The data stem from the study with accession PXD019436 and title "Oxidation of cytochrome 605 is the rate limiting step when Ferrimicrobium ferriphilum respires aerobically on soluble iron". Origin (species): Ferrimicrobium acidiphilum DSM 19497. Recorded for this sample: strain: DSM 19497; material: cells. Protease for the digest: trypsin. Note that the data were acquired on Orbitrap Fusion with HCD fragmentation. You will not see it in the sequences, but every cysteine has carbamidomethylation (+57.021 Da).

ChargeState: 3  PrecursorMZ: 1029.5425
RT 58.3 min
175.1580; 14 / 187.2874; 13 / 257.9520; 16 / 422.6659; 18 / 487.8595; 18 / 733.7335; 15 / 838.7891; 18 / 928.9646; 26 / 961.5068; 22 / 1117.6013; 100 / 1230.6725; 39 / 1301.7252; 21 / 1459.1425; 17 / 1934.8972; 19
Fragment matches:
961.5068 y(9)
1117.6013 y(11)
1230.6725 y(12)
1301.7252 y(13)
Candidates:
- TYSTPNAPGIESAIAALQALGVDVEIGGMLK, weak, 60%
- anything else, weak, 40%
Observed mass: 3085.606 Da